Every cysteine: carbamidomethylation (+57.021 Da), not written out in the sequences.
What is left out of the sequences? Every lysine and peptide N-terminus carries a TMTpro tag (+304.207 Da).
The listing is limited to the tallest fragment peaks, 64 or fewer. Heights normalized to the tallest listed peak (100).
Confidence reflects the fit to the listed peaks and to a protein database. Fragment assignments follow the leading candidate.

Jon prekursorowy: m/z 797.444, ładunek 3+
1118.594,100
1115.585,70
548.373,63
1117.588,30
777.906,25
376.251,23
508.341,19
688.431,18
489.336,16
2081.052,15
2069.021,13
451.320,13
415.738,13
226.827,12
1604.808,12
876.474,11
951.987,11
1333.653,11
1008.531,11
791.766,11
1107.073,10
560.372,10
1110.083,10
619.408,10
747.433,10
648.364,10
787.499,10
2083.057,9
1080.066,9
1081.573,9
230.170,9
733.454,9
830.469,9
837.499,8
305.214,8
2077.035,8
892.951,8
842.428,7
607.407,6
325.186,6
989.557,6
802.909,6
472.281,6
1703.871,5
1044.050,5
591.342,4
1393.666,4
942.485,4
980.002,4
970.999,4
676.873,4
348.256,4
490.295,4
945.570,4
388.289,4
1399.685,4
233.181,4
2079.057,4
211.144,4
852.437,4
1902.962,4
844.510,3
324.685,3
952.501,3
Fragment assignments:
mz,ion
451.320,y1+ +K
548.373,y2+ +P
619.408,y3+ +A
733.454,y4+ +N
376.251,b1+ +A
490.295,b2+ +N
591.342,b3+ +T
648.364,b4+ +G
747.433,b5+ +V
876.474,b6+ +T[Formyl]
989.557,b7+ +L
1118.594,b8+ +E
472.281,b2-H2O+
348.256,a1+
791.766,prec-NH3+++
325.186,internal-PIN
305.214,cleaved tag
Candidate sequences:
  ANTGVT[Formyl]LEPINSQNAPK (90%)
Chemical formula: C91[13C]14H174N24[15N]4O34
Theoretical neutral mass: 2389.3098 Da
Matched intensity: 39%
Bonds covered: 12 of 16
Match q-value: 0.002
Precursor neutral mass: 2389.310 Da
Order taken from the database: P9-Q13

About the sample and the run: Enzyme used for proteolysis: trypsin. Acquisition instrument: Orbitrap Fusion Lumos.